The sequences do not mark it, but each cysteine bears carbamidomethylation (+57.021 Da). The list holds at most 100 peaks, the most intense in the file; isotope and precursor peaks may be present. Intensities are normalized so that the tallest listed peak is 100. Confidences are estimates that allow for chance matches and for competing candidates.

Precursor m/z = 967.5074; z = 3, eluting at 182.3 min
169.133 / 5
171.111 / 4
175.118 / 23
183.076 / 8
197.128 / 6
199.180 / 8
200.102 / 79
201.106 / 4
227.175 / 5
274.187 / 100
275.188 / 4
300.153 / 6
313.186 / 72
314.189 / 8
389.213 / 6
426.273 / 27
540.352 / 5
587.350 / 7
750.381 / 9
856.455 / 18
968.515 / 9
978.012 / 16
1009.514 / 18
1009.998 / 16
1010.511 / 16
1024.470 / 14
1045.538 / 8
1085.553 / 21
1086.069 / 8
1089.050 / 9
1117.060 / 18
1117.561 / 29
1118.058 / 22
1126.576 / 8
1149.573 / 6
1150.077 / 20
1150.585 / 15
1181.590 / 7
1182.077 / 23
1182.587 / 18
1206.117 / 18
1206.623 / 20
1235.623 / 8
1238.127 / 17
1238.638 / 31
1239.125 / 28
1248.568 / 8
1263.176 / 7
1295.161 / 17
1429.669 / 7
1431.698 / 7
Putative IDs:
  AQLIIEGSAPVELPVLSGTM(ox)GPDVVDVR and a sodium ion in place of a proton (+21.982 Da), position not fixed by the fragments 40%
Measured neutral mass: 2899.500 Da
Explained peaks: 169.133 is int(PV-28), 175.118 is y1, 183.076 is b2-17, 197.128 is int(PV), 199.180 is int(LI-28), 200.102 is b2, 201.106 is b2 13C, 227.175 is int(LI), 274.187 is y2, 275.188 is y2 13C, 300.153 is int(IEG), 313.186 is b3, 314.189 is b3 13C, 389.213 is y3, 426.273 is b4, 587.350 is y5, 856.455 is y8, 1009.514 is y19^2, 1117.060 is y22^2, 1117.561 is y22^2 13C, 1118.058 is y22^2 13C2, 1149.573 is y23-64^2, 1181.590 is y23^2, 1206.117 is y24-64^2, 1206.623 is y24-64^2 13C, 1238.127 is y24^2, 1238.638 is y24^2 13C

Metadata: Biological source: Pseudomonas aeruginosa PAO1. Cell pellets lysed in HEPES/SDS, benzonase, DTT/iodoacetamide, magnetic bead (SP3-like) clean-up, trypsin digestion; C18 nanoLC 240-min gradient on Q Exactive, DDA top10 and DIA 24 m/z windows. Sample conditions: material: cells; medium: M9 minimal medium; time: 16 h (mid-log phase). Cleaved with trypsin. Instrument = Q Exactive.